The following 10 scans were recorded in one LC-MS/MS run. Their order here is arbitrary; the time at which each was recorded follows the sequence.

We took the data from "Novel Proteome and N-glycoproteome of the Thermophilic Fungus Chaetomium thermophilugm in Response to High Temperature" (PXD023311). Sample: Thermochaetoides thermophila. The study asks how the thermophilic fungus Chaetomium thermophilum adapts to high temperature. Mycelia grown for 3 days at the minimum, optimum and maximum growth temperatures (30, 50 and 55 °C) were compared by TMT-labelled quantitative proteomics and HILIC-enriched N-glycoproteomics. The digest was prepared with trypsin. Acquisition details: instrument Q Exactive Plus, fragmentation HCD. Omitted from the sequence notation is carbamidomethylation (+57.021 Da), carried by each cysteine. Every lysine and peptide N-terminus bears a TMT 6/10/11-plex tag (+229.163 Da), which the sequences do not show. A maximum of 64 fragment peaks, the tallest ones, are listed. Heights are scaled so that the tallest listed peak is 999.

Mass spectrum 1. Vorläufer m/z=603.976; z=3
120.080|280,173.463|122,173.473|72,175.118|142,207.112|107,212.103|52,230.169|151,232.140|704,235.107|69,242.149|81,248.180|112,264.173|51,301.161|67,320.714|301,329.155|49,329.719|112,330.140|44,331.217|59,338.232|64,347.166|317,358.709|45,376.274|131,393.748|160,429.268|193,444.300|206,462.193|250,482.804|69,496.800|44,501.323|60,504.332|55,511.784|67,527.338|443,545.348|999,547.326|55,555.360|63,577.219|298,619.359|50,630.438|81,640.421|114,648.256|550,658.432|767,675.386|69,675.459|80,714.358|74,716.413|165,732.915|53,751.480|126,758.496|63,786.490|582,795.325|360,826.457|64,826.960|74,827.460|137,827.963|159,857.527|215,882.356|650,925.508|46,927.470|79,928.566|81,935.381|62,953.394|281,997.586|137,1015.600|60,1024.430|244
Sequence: TITLQAASFADDN[Deamidated]GR [99%]
Assigned peaks:
175.118 → y(1)
232.140 → y(2)
347.166 → y(3)
462.193 → y(4)
577.219 → y(5)
648.256 → y(6)
795.325 → y(7)
882.356 → y(8)
953.394 → y(9)
1024.430 → y(10)
331.217 → b(1)
444.300 → b(2)
545.348 → b(3)
658.432 → b(4)
786.490 → b(5)
857.527 → b(6)
928.566 → b(7)
1015.600 → b(8)
329.155 → y(3)-H2O
330.140 → y(3)-NH3
935.381 → y(9)-H2O
527.338 → b(3)-H2O
640.421 → b(4)-H2O
997.586 → b(8)-H2O
630.438 → a(4)
758.496 → a(5)
207.112 → SF-CO internal
235.107 → SF internal
242.149 → LQ internal
120.080 → imm. F
230.169 → intact tag
RT (min): 23.8

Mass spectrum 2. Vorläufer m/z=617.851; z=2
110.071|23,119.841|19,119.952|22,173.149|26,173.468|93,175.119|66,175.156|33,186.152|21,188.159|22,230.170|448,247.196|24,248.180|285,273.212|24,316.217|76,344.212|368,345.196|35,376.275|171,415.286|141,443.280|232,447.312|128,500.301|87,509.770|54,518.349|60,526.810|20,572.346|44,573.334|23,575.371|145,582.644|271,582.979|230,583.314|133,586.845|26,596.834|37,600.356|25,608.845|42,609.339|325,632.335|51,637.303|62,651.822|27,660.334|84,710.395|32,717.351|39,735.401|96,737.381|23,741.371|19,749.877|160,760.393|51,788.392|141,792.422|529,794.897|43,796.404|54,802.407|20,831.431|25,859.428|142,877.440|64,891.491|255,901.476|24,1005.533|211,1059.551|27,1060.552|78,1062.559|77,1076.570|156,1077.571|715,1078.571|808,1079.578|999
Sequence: NVGCGAAK [99%]
Assigned peaks:
376.275 → y(1)
447.312 → y(2)
518.349 → y(3)
575.371 → y(4)
735.401 → y(5)
792.422 → y(6)
891.491 → y(7)
344.212 → b(1)
443.280 → b(2)
500.301 → b(3)
660.334 → b(4)
717.351 → b(5)
788.392 → b(6)
859.428 → b(7)
316.217 → a(1)
415.286 → a(2)
632.335 → a(4)
760.393 → a(6)
831.431 → a(7)
608.845 → precursor-H2O²⁺
609.339 → precursor-NH3²⁺
230.170 → intact tag
RT (min): 9.8

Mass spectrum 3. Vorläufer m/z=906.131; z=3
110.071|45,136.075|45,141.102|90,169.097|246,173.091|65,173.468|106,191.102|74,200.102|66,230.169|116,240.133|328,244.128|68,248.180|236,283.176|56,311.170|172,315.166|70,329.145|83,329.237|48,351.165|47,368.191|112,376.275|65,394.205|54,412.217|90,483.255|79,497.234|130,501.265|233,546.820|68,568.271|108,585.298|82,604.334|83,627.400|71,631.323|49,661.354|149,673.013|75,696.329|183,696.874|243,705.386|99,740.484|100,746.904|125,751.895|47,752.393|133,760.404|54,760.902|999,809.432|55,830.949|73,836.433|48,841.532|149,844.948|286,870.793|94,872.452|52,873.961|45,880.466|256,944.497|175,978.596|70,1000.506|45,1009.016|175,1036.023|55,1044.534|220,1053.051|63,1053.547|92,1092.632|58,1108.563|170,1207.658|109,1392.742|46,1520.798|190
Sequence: VLNALTHNN[Deamidated]NAQPAAQEAQPAAATA [98%]
Assigned peaks:
191.102 → y(2)
501.265 → y(6)
329.237 → b(1)
627.400 → b(4)
740.484 → b(5)
841.532 → b(6)
978.596 → b(7)
1092.632 → b(8)
546.820 → b(8)²⁺
1207.658 → b(9)
604.334 → b(9)²⁺
661.354 → b(10)²⁺
1392.742 → b(11)
696.874 → b(11)²⁺
1520.798 → b(12)
760.902 → b(12)²⁺
809.432 → b(13)²⁺
844.948 → b(14)²⁺
880.466 → b(15)²⁺
944.497 → b(16)²⁺
1009.016 → b(17)²⁺
1044.534 → b(18)²⁺
1108.563 → b(19)²⁺
173.091 → y(2)-H2O
244.128 → y(3)-H2O
315.166 → y(4)-H2O
483.255 → y(6)-H2O
751.895 → b(12)-H2O²⁺
752.393 → b(12)-NH3²⁺
836.433 → b(14)-NH3²⁺
1000.506 → b(17)-NH3²⁺
1036.023 → b(18)-NH3²⁺
141.102 → PA-CO internal
169.097 → PA internal
200.102 → AQ internal
240.133 → PAA internal
311.170 → PAAA internal
329.145 → AQE internal
368.191 → AQPA internal
412.217 → PAAAT internal
497.234 → PAAQE internal
568.271 → PAAQEA internal
110.071 → imm. H
230.169 → intact tag
RT (min): 21.2

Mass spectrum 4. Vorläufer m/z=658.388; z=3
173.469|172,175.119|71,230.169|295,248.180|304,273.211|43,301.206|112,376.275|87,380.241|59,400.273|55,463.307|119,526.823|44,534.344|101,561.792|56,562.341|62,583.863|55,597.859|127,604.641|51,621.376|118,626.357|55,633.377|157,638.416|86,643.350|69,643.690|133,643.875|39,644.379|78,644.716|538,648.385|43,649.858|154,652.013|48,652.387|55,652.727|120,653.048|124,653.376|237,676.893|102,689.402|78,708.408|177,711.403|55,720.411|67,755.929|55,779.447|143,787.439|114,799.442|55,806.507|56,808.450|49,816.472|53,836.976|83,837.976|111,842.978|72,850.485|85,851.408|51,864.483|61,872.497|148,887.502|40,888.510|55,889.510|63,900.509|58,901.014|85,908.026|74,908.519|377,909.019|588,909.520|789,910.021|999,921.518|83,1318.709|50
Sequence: AVVRPATQAAASSASK [99%]
Assigned peaks:
376.275 → y(1)
463.307 → y(2)
534.344 → y(3)
621.376 → y(4)
708.408 → y(5)
779.447 → y(6)
850.485 → y(7)
921.518 → y(8)
1318.709 → y(12)
787.439 → y(14)²⁺
836.976 → y(15)²⁺
301.206 → b(1)
400.273 → b(2)
526.823 → b(8)²⁺
562.341 → b(9)²⁺
597.859 → b(10)²⁺
633.377 → b(11)²⁺
676.893 → b(12)²⁺
720.411 → b(13)²⁺
755.929 → b(14)²⁺
799.442 → b(15)²⁺
638.416 → b(4)-NH3
806.507 → b(6)-NH3
711.403 → b(13)-H2O²⁺
273.211 → a(1)
652.387 → precursor-H2O³⁺
230.169 → intact tag
652.727 → precursor-H2O³⁺+i
RT (min): 10.5

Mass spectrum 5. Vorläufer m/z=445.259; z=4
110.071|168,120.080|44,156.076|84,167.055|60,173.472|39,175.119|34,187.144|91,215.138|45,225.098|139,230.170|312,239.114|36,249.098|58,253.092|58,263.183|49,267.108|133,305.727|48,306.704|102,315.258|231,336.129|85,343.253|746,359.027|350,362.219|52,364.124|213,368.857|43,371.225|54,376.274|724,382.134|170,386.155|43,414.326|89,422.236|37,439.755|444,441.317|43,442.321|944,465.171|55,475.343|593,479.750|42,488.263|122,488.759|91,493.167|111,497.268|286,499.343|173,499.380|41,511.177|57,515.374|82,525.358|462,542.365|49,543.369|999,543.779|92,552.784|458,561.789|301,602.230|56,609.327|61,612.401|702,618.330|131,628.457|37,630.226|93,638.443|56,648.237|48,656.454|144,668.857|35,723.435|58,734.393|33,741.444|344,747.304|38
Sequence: IVTLEN[Deamidated]HEHVK [98%]
Assigned peaks:
376.274 → y(1)
475.343 → y(2)
612.401 → y(3)
306.704 → y(3)²⁺
741.444 → y(4)
371.225 → y(4)²⁺
439.755 → y(5)²⁺
497.268 → y(6)²⁺
561.789 → y(7)²⁺
618.330 → y(8)²⁺
668.857 → y(9)²⁺
343.253 → b(1)
442.321 → b(2)
543.369 → b(3)
656.454 → b(4)
723.435 → y(4)-H2O
362.219 → y(4)-H2O²⁺
488.263 → y(6)-H2O²⁺
488.759 → y(6)-NH3²⁺
552.784 → y(7)-H2O²⁺
609.327 → y(8)-H2O²⁺
525.358 → b(3)-H2O
638.443 → b(4)-H2O
315.258 → a(1)
414.326 → a(2)
515.374 → a(3)
628.457 → a(4)
187.144 → TL-CO internal
215.138 → TL internal
225.098 → N[Deamidated]H-CO internal
239.114 → HE-CO internal
249.098 → HE-H2O internal
253.092 → N[Deamidated]H internal
267.108 → HE internal
364.124 → EN[Deamidated]H-H2O internal
382.134 → EN[Deamidated]H internal
511.177 → EN[Deamidated]HE internal
110.071 → imm. H
230.170 → intact tag
RT (min): 15.3

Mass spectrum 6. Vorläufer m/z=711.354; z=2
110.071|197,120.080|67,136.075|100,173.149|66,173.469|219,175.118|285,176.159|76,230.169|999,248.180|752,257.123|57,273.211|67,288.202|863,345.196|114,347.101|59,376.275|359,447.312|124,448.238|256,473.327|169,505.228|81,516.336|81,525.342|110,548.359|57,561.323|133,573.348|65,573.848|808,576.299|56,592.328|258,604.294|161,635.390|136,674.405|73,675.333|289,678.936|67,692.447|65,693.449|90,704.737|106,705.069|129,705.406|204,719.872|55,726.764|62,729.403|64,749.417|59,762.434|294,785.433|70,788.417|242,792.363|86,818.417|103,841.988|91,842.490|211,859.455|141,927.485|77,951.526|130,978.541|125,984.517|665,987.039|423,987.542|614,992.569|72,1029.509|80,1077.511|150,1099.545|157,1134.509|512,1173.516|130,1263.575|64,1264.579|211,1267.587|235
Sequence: N[Deamidated]CVAIACDLR [99%]
Assigned peaks:
175.118 → y(1)
288.202 → y(2)
818.417 → y(7)
1077.511 → y(9)
345.196 → b(1)
505.228 → b(2)
604.294 → b(3)
675.333 → b(4)
788.417 → b(5)
859.455 → b(6)
1134.509 → b(8)
576.299 → a(3)
347.101 → ACD internal
230.169 → intact tag
RT (min): 19.5

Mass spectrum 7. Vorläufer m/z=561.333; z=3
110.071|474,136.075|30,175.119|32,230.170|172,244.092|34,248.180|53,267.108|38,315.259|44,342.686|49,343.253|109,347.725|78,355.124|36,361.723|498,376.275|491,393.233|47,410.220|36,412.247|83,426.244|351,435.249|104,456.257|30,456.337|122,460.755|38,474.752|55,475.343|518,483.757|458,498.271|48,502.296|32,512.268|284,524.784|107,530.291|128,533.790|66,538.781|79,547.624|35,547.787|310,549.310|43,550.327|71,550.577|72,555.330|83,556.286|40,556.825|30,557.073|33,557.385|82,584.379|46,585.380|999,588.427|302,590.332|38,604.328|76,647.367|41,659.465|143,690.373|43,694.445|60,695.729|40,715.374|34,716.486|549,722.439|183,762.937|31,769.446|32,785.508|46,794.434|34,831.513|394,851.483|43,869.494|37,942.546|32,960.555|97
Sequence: ILEHEN[Deamidated]GALVK [99%]
Assigned peaks:
376.275 → y(1)
475.343 → y(2)
588.427 → y(3)
659.465 → y(4)
716.486 → y(5)
831.513 → y(6)
960.555 → y(7)
549.310 → y(8)²⁺
343.253 → b(1)
456.337 → b(2)
585.380 → b(3)
722.439 → b(4)
361.723 → b(4)²⁺
851.483 → b(5)
426.244 → b(5)²⁺
483.757 → b(6)²⁺
512.268 → b(7)²⁺
547.787 → b(8)²⁺
604.328 → b(9)²⁺
942.546 → y(7)-H2O
474.752 → b(6)-H2O²⁺
538.781 → b(8)-H2O²⁺
315.259 → a(1)
557.385 → a(3)
694.445 → a(4)
555.330 → precursor-H2O³⁺
244.092 → N[Deamidated]GA internal
267.108 → EH internal
110.071 → imm. H
230.170 → intact tag
RT (min): 18.8

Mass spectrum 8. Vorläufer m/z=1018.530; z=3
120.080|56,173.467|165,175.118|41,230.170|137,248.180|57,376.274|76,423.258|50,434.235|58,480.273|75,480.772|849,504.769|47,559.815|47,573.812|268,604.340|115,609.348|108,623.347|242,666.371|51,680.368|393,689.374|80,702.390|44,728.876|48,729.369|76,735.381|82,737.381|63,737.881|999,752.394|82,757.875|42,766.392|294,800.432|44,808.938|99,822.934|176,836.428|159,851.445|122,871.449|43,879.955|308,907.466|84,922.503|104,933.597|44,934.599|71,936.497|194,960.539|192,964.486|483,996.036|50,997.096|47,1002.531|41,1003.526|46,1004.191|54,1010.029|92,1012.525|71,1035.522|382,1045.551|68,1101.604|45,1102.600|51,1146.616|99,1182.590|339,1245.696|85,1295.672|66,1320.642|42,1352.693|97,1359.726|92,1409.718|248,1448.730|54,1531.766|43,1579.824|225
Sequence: EKEDWVNN[Deamidated]GIGGLFAGATMGLTTGR [95%]
Assigned peaks:
175.118 → y(1)
434.235 → y(4)
604.340 → y(6)
735.381 → y(7)
836.428 → y(8)
907.466 → y(9)
964.486 → y(10)
1035.522 → y(11)
1182.590 → y(12)
1295.672 → y(13)
1352.693 → y(14)
1409.718 → y(15)
1579.824 → y(17)
423.258 → b(3)²⁺
960.539 → b(4)
480.772 → b(4)²⁺
1146.616 → b(5)
573.812 → b(5)²⁺
1245.696 → b(6)
623.347 → b(6)²⁺
1359.726 → b(7)
680.368 → b(7)²⁺
737.881 → b(8)²⁺
1531.766 → b(9)
766.392 → b(9)²⁺
822.934 → b(10)²⁺
851.445 → b(11)²⁺
879.955 → b(12)²⁺
936.497 → b(13)²⁺
1010.029 → b(14)²⁺
1045.551 → b(15)²⁺
728.876 → b(8)-H2O²⁺
729.369 → b(8)-NH3²⁺
757.875 → b(9)-NH3²⁺
871.449 → b(12)-NH3²⁺
1012.525 → precursor-H2O³⁺
120.080 → imm. F
230.170 → intact tag
RT (min): 33.3

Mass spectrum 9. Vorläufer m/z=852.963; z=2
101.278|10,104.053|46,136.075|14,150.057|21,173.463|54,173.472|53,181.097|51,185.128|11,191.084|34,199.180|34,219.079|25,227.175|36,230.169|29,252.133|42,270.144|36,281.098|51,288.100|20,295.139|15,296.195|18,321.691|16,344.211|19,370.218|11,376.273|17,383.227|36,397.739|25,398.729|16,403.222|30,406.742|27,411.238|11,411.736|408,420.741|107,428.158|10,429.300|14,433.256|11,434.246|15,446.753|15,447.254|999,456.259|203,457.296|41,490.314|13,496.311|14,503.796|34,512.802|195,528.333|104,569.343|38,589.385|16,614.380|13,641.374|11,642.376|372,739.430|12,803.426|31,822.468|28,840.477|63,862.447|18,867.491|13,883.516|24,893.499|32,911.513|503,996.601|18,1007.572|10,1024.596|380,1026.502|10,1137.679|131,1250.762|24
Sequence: NLANPTALLLSSMM [99%]
Assigned peaks:
150.057 → y(1)
281.098 → y(2)
344.211 → b(1)
457.296 → b(2)
528.333 → b(3)
642.376 → b(4)
739.430 → b(5)
840.477 → b(6)
911.513 → b(7)
1024.596 → b(8)
1137.679 → b(9)
1250.762 → b(10)
822.468 → b(6)-H2O
893.499 → b(7)-H2O
1007.572 → b(8)-NH3
429.300 → a(2)
614.380 → a(4)
883.516 → a(7)
996.601 → a(8)
252.133 → PTA-H2O internal
270.144 → PTA internal
383.227 → PTAL internal
496.311 → PTALL internal
104.053 → imm. M
230.169 → intact tag
RT (min): 37.8

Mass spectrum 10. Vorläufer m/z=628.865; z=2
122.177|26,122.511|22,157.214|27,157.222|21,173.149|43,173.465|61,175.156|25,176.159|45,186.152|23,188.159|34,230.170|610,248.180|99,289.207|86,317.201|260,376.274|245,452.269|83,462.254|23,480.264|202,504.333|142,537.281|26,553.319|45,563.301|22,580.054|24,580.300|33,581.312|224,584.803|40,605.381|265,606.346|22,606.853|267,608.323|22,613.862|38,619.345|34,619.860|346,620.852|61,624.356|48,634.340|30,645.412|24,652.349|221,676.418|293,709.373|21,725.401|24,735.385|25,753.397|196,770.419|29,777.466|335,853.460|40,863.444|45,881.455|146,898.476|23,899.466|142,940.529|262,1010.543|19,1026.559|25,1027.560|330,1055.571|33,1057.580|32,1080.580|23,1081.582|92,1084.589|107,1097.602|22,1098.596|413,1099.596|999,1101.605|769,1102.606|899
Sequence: SYTATQK [99%]
Assigned peaks:
376.274 → y(1)
504.333 → y(2)
605.381 → y(3)
676.418 → y(4)
777.466 → y(5)
940.529 → y(6)
317.201 → b(1)
480.264 → b(2)
581.312 → b(3)
652.349 → b(4)
753.397 → b(5)
881.455 → b(6)
462.254 → b(2)-H2O
563.301 → b(3)-H2O
634.340 → b(4)-H2O
735.385 → b(5)-H2O
863.444 → b(6)-H2O
289.207 → a(1)
452.269 → a(2)
553.319 → a(3)
624.356 → a(4)
725.401 → a(5)
853.460 → a(6)
619.860 → precursor-H2O²⁺
230.170 → intact tag
RT (min): 10.7